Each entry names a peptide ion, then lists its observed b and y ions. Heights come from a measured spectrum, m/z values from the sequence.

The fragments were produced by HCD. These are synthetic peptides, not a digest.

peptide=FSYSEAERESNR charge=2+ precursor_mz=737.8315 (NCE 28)
175.119 : 100 (y1)
235.108 : 43 (b2)
289.162 : 10 (y2)
376.194 : 88 (y3)
431.212 : 95 (y7^2)
505.237 : 37 (y4)
539.250 : 9 (y9^2)
620.781 : 28 (y10^2)
661.338 : 33 (y5)
664.297 : 28 (y11^2)
970.427 : 15 (b8)
1099.469 : 45 (b9)
1300.544 : 67 (b11)

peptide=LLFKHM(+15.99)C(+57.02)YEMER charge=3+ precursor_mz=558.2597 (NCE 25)
175.119 : 4 (y1)
227.175 : 16 (b2)
320.202 : 1 (b5^2)
393.720 : 3 (b6^2)
435.202 : 2 (y3)
444.173 : 1 (y6^2)
473.736 : 3 (b7^2)
517.691 : 7 (y7^2)
555.267 : 2 (b8^2)
564.245 : 4 (y4)
586.220 : 13 (y8^2)
619.788 : 2 (b9^2)
639.398 : 1 (b5)
650.268 : 11 (y9^2)
723.802 : 100 (y10^2)
727.308 : 5 (y5)
749.830 : 1 (b11^2)
780.344 : 23 (y11^2)
887.339 : 2 (y6)
1034.374 : 2 (y7)
1171.433 : 2 (y8)

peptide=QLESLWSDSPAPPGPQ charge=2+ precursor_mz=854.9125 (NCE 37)
147.076 : 5 (y1)
242.150 : 4 (b2)
244.129 : 29 (y2)
301.151 : 11 (y3)
371.193 : 3 (b3)
398.203 : 29 (y4)
458.225 : 2 (b4)
495.256 : 100 (y5)
566.293 : 1 (y6)
571.309 : 1 (b5)
663.346 : 1 (y7)
750.378 : 1 (y8)
757.388 : 1 (b6)
1046.479 : 1 (b9)

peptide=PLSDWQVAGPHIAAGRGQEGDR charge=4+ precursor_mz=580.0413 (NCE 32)
175.119 : 17 (y1)
211.144 : 23 (b2)
298.176 : 6 (b3)
413.203 : 7 (b4)
422.881 : 5 (y12^3)
455.232 : 14 (y13^3)
474.240 : 9 (y14^3)
497.919 : 9 (y15^3)
508.747 : 15 (y10^2)
530.941 : 8 (y16^3)
565.289 : 15 (y11^2)
573.628 : 6 (y17^3)
594.793 : 7 (b11^2)
633.819 : 4 (y12^2)
635.654 : 5 (y18^3)
673.996 : 4 (y19^3)
682.345 : 22 (y13^2)
703.007 : 11 (y20^3)
710.856 : 54 (y14^2)
722.373 : 6 (b14^2)
727.341 : 7 (b6)
746.374 : 100 (y15^2)
795.908 : 64 (y16^2)
859.938 : 26 (y17^2)
952.977 : 6 (y18^2)
1010.491 : 4 (y19^2)

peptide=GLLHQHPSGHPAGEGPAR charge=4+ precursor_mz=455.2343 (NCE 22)
171.113 : 9 (b2)
343.209 : 5 (y3)
343.690 : 17 (b6^2)
377.696 : 100 (y8^2)
378.188 : 97 (y12^3)
400.230 : 15 (y4)
411.548 : 39 (b12^3)
421.256 : 5 (b4)
430.555 : 6 (b13^3)
446.225 : 4 (y9^2)
466.560 : 9 (y14^3)
473.569 : 11 (b14^3)
492.576 : 8 (b15^3)
512.247 : 55 (y15^3)
518.252 : 7 (y11^2)
529.273 : 7 (y5)
532.773 : 90 (b10^2)
549.941 : 78 (y16^3)
566.778 : 25 (y12^2)
586.294 : 55 (y6)
657.331 : 5 (y7)
686.373 : 18 (b6)
754.384 : 5 (y8)

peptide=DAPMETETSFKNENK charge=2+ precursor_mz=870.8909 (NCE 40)
147.113 : 45 (y1)
187.071 : 28 (b2)
261.156 : 83 (y2)
284.124 : 100 (b3)
390.198 : 27 (y3)
415.165 : 10 (b4)
504.241 : 91 (y4)
544.207 : 18 (b5)
632.336 : 59 (y5)
777.859 : 16 (y13^2)
779.405 : 43 (y6)
866.437 : 39 (y7)
967.484 : 40 (y8)
1096.527 : 22 (y9)
1197.575 : 31 (y10)
1326.617 : 14 (y11)

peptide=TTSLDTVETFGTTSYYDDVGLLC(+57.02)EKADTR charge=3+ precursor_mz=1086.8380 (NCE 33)
175.119 : 15 (y1)
203.103 : 15 (b2)
276.167 : 100 (y2)
290.135 : 9 (b3)
391.194 : 13 (y3)
462.231 : 18 (y4)
518.246 : 15 (b5)
590.326 : 16 (y5)
619.293 : 9 (b6)
631.332 : 6 (y11^2)
719.368 : 10 (y6)
879.399 : 32 (y7)
952.938 : 8 (y16^2)
992.483 : 25 (y8)
1082.497 : 14 (y19^2)
1105.567 : 9 (y9)
1162.589 : 42 (y10)
1206.555 : 8 (y21^2)
1261.657 : 22 (y11)
1376.684 : 15 (y12)
1491.711 : 14 (y13)
1654.774 : 13 (y14)